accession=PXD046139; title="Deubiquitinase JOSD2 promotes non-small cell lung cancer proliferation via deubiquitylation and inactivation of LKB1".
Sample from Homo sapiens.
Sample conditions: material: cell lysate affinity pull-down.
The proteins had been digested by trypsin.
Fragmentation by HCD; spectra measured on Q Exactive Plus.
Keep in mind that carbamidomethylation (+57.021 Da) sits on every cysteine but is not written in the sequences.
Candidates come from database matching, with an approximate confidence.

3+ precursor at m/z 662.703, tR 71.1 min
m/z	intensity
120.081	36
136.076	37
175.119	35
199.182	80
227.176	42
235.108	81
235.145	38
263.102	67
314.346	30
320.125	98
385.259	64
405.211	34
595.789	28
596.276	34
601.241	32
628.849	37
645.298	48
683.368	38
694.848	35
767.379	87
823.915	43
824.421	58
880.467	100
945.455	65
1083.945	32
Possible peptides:
#1 LLLLYDEDILERDPLR - probable
Formula: C90H148N22O28
Calculated mass: 1985.0833 Da
Cleavages seen: 5 of 15
Taxon: Homo sapiens
Residues the ladder does not order: Y5-D13, P14-L15
Ions assigned: 175.119 y1, 385.259 y3, 767.379 y12 2+, 823.915 y13 2+, 880.467 y14 2+, 227.176 b2, 199.182 a2, 136.076 imm(Y), 824.421 y13 2+ 13C